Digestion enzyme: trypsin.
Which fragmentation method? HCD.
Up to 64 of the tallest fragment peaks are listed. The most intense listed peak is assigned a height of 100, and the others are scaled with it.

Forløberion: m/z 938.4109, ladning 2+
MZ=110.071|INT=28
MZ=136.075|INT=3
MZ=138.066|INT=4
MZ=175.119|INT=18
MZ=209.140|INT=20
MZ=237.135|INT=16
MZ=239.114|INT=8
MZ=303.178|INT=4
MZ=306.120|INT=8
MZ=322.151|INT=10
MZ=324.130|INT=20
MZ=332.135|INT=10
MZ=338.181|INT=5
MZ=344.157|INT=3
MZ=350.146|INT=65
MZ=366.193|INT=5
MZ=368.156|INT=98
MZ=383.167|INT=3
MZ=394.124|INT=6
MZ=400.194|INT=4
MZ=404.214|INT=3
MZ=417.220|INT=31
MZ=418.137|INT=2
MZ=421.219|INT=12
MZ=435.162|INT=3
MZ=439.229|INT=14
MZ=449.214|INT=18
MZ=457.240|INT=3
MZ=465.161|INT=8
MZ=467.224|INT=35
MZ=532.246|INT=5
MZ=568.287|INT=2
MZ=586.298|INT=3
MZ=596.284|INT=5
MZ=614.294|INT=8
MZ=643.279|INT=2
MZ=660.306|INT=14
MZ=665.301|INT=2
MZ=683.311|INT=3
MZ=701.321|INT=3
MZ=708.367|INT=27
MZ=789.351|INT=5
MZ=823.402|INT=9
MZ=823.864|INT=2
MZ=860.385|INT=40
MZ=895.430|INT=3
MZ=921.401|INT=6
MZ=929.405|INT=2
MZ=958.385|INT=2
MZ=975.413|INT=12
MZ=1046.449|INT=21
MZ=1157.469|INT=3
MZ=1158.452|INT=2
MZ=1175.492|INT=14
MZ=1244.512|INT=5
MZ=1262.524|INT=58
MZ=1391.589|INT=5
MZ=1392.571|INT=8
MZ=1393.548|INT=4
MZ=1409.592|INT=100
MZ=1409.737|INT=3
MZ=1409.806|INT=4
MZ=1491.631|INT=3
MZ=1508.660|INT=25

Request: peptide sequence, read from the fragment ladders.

Converting the precursor at m/z 938.4109 (2+) to neutral mass gives 1874.807 Da.

y-ion series, C-terminus onward, starting at 19.018 (water plus a proton):
y1 175.119: +156.101 = R
y2 303.178: +128.059 = Q
y3 417.220: +114.042 = N
y4 532.246: +115.026 = D
y5 660.306: +128.060 = Q
y6 789.351: +129.045 = E
y7 860.385: +71.034 = A
y8 975.413: +115.028 = D
y9 1046.449: +71.036 = A
y10 1175.492: +129.043 = E
y11 1262.524: +87.032 = S
y12 1409.592: +147.068 = F
y13 1508.660: +99.068 = V
From the last y ion up to MH+: 367.15 = a gap, not read here

From the N-terminus, the b series, with one proton (1.007) as its origin:
b(n) 368.156: +367.149 = a gap, not read here
b(n) 467.224: +99.068 = V
b(n) 614.294: +147.070 = F
b(n) 701.321: +87.027 = S

That gives <gap 367.149>VFSEADAEQDNQR; these steps do not settle the rest.

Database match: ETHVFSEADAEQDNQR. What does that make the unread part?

367.149 = ETH (calculated 367.149)
Whole peptide: calculated 1874.803 Da, measured 1874.807.

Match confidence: high
Marked peaks:
m/z 110.071: H immonium
m/z 175.119: y1
m/z 209.140: internal HV-CO
m/z 237.135: internal HV
m/z 239.114: internal TH
m/z 303.178: y2
m/z 338.181: internal THV
m/z 350.146: b3-H2O
m/z 368.156: b3
m/z 400.194: y3-NH3
m/z 417.220: y3
m/z 439.229: a4
m/z 449.214: b4-H2O
m/z 467.224: b4
m/z 532.246: y4
m/z 586.298: a5
m/z 596.284: b5-H2O
m/z 614.294: b5
m/z 643.279: y5-NH3
m/z 660.306: y5
m/z 683.311: b6-H2O
m/z 701.321: b6
m/z 789.351: y6
m/z 860.385: y7
m/z 929.405: precursor-H2O^2
m/z 958.385: y8-NH3
m/z 975.413: y8
m/z 1046.449: y9
m/z 1175.492: y10
m/z 1244.512: y11-H2O
m/z 1262.524: y11
m/z 1391.589: y12-H2O
m/z 1392.571: y12-NH3
m/z 1409.592: y12
m/z 1491.631: y13-NH3
m/z 1508.660: y13